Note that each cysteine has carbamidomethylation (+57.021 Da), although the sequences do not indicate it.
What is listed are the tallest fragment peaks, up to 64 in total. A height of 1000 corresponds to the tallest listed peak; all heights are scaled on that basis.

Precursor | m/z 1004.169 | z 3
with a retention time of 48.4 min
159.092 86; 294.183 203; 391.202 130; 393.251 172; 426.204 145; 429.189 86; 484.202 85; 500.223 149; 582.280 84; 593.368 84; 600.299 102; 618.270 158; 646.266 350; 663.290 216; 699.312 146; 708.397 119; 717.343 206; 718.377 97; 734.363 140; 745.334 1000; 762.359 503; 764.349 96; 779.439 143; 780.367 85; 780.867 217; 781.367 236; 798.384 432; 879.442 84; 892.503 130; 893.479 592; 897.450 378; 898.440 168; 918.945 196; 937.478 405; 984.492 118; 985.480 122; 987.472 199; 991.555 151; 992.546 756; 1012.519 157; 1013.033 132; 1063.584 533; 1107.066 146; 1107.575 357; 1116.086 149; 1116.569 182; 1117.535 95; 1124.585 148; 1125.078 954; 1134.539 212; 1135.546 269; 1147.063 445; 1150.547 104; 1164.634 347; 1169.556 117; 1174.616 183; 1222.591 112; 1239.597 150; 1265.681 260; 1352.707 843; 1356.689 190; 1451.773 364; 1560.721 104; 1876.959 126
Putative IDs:
- ANWGAYVPGAFPDNVVSTTAVNAN[+0.9840]TVVFK: firm, 98%
PTMs: deamidation on N24; Bond coverage: 18 of 28; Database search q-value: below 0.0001; Source protein: Bacterial extracellular solute-binding protein (FEAC_09250, A0A0D8FVB3); Protein positions: 144-172; Observed mass: 3009.485 Da; Order taken from the database: A1-G4, P8-A10, P12-V15, T25-V26, F28-K29
What each peak is: y2 294.183 | y3 393.251 | y5 593.368 | y6 708.397 | y7 779.439 | y8 893.479 | y9 992.546 | y10 1063.584 | y11 1164.634 | y12 1265.681 | y13 1352.707 | y14 1451.773 | y18 1876.959 | y19^2 1012.519 | y22^2 1125.078 | y23^2 1174.616 | b4 429.189 | b5 500.223 | b6 663.290 | b7 762.359 | b10 987.472 | b11 1134.539 | y22-18^2 1116.086 | y22-17^2 1116.569 | b6-17 646.266 | b7-17 745.334 | a7 734.363 | imm(W) 159.092 | b11 M+1 1135.546

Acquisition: Derived from Ferrimicrobium acidiphilum DSM 19497. Experimental condition: strain: DSM 19497; material: cells. Proteins were cut into peptides with trypsin. Measured on Orbitrap Fusion (HCD).